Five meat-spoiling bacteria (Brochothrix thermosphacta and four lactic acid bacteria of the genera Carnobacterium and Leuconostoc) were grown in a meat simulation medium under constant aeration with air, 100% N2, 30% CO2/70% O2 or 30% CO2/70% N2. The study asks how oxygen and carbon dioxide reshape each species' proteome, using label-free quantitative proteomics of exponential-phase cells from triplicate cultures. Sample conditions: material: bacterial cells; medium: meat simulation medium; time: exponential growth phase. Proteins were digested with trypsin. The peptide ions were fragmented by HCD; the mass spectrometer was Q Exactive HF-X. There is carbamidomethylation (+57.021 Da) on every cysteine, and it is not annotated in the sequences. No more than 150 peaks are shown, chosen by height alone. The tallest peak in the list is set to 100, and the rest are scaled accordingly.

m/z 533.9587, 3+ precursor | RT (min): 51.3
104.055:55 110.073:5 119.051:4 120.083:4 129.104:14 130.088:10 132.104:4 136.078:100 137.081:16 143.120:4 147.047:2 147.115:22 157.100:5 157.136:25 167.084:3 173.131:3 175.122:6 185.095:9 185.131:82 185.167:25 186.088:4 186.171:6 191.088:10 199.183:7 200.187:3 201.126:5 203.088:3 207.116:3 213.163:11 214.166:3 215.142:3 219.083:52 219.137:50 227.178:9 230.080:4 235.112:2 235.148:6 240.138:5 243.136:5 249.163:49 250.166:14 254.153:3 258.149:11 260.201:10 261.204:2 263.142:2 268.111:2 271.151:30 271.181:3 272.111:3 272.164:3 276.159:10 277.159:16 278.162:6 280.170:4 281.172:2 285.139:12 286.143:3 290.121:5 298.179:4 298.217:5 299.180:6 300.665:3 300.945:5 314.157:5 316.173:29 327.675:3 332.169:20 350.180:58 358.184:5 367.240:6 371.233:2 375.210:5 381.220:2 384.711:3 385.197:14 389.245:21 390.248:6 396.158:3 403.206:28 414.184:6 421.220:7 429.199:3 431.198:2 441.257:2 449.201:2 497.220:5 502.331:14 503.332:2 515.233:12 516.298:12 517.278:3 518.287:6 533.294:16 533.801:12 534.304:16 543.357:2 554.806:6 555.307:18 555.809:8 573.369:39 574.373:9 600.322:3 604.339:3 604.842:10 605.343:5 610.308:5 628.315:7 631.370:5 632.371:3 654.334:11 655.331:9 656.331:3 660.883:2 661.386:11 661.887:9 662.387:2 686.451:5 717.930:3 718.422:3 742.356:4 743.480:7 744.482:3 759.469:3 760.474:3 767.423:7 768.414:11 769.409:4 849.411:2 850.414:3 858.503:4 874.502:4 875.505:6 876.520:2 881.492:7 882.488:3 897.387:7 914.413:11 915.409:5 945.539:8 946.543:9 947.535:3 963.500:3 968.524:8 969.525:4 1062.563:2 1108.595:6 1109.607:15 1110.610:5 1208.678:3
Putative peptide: FHETLNDGLAILEK (confident)
Molecular formula: C72H114N18O23; Calculated monoisotopic mass: 1598.8304 Da; Neutral mass: 1598.854 Da; Order not fixed by the main ion series: F1-H2
Ions assigned:
- 110.073: imm(H)
- 120.083: imm(F)
- 129.104: y1-18
- 130.088: y1-17
- 147.115: y1
- 258.149: y2-18
- 276.159: y2
- 285.139: b2
- 286.143: b2 iso1
- 371.233: y3-18
- 389.245: y3
- 414.184: b3
- 429.199: b7(2+)
- 449.201: b8-17(2+)
- 497.220: b4-18
- 502.331: y4
- 503.332: y4 iso1
- 515.233: b4
- 573.369: y5
- 574.373: y5 iso1
- 600.322: a5
- 610.308: b5-18
- 628.315: b5
- 686.451: y6
- 742.356: b6
- 743.480: y7
- 744.482: y7 iso1
- 858.503: y8
- 897.387: b8-17
- 914.413: b8
- 915.409: b8 iso1
Probable second peptide in the scan: YLLVYADKIEEIK (3+), giving y2 260.201, b2 277.159, b3 390.248, y4 518.287, y6 759.469, y7 874.502, y8 945.539, b10 1208.678